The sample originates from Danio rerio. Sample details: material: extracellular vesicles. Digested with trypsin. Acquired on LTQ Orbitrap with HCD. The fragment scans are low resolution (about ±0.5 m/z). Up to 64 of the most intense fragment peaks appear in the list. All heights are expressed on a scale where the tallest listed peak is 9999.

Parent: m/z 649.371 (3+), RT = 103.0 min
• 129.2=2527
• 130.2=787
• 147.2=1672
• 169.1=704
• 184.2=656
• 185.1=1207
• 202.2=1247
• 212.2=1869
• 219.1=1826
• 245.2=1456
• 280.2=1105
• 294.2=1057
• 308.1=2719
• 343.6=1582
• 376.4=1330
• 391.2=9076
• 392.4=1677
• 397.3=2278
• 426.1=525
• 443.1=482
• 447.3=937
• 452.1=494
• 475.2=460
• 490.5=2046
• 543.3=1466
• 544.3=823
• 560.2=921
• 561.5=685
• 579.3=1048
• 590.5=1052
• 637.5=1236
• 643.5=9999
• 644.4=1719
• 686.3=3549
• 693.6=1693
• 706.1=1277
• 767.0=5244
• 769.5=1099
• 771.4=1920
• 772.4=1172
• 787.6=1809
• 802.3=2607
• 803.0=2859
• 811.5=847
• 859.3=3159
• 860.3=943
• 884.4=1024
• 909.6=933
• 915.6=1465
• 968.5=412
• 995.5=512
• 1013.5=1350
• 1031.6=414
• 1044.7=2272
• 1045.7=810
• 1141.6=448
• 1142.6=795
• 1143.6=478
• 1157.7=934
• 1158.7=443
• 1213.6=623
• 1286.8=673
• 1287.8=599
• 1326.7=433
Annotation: {"129.2": "y1-H2O", "147.2": "y1", "202.2": "a2", "212.2": "b2-H2O", "294.2": "y2", "391.2": "y3", "392.4": "y3 isotope", "397.3": "b4-NH3", "452.1": "b8²⁺", "490.5": "y4", "543.3": "b5-H2O", "561.5": "b5", "579.3": "y10²⁺", "643.5": "precursor-H2O³⁺", "686.3": "y6", "693.6": "y12²⁺", "767.0": "y13²⁺", "769.5": "y7-H2O or b14-H2O²⁺", "771.4": "b7-H2O", "772.4": "b7-H2O isotope", "787.6": "y7", "859.3": "y15²⁺", "909.6": "y16²⁺", "915.6": "y8", "1013.5": "b9-H2O", "1031.6": "b9", "1044.7": "y9", "1045.7": "y9 isotope", "1141.6": "b10-H2O", "1142.6": "b10-NH3", "1143.6": "b10-NH3 isotope", "1157.7": "y10", "1158.7": "y10 isotope", "1286.8": "y11", "1287.8": "y11 isotope"}
Likeliest peptide: QTLAFVEIEKTPVVPFK (99%)
PTMs: none | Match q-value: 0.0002 | Species: Danio rerio | Observed mass: 1945.091 Da | Order not shown by the fragments: L3-A4, P12-V13